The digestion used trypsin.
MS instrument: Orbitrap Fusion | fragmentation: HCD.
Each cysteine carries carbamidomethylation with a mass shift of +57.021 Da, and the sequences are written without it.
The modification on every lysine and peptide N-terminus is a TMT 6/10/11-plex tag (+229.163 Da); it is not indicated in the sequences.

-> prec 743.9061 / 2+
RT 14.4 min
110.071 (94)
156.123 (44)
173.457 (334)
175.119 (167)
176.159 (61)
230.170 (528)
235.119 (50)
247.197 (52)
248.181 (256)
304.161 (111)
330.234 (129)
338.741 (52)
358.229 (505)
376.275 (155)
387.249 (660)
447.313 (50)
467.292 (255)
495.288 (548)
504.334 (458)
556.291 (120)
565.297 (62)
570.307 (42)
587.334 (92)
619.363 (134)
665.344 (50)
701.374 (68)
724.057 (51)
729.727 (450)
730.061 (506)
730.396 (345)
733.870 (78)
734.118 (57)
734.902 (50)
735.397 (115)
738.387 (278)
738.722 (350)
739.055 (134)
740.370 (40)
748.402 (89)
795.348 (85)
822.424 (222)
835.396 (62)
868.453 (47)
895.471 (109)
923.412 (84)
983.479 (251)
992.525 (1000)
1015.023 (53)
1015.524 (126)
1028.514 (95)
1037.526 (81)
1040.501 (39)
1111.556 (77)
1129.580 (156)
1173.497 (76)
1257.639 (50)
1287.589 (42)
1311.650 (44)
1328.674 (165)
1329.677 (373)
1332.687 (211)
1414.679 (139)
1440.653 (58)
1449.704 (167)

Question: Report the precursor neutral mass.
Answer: In daltons, 1485.798, from (m/z − 1.00728) × 2.

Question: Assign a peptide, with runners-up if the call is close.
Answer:
* QHPFEDGAK	firm

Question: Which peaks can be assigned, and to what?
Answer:
- 110.071: imm. H
- 230.170: tag ion
- 235.119: int HP
- 330.234: a1+
- 358.229: b1+
- 376.275: y1+
- 447.313: y2+
- 467.292: a2+
- 495.288: b2+
- 504.334: y3+
- 556.291: y8-H2O++
- 565.297: y8++
- 619.363: y4+
- 730.396: y5-H2O+
- 734.902: p-H2O++
- 735.397: p-NH3++
- 748.402: y5+
- 868.453: b5+
- 895.471: y6+
- 983.479: b6+
- 992.525: y7+
- 1040.501: b7+
- 1129.580: y8+

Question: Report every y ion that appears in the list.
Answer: y1, y2, y3, y4, y5, y6, y7 and y8.

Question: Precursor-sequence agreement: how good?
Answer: The error is -0.4 ppm relative to the theoretical m/z of 743.9064.